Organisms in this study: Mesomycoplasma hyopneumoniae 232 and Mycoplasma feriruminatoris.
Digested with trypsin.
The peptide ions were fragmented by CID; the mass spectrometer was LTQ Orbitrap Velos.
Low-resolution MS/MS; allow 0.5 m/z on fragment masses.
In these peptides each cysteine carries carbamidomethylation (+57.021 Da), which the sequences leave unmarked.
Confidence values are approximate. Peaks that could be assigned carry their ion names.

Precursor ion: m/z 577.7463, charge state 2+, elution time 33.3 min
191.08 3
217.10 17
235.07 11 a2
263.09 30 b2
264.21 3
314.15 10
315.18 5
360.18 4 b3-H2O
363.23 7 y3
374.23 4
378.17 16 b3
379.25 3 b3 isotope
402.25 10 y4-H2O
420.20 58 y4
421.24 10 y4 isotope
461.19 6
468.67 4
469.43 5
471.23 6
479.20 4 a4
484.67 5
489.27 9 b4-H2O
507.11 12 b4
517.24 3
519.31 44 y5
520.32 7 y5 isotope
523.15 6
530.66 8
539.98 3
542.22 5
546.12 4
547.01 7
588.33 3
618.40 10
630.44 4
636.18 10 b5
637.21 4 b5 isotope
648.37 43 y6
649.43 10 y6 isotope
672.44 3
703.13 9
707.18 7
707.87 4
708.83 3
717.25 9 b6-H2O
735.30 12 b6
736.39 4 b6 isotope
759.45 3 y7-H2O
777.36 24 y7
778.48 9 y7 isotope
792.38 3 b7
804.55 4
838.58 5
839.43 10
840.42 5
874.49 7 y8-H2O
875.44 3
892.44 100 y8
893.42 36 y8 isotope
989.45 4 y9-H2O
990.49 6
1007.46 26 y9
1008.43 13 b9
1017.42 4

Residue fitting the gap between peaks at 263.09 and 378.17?
The residue mass of aspartate (D) is 115.03, which matches the gap of 115.08.

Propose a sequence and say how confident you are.
FDDEEVGSEK [99%]

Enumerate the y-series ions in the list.
y3, y4, y5, y6, y7, y8 and y9.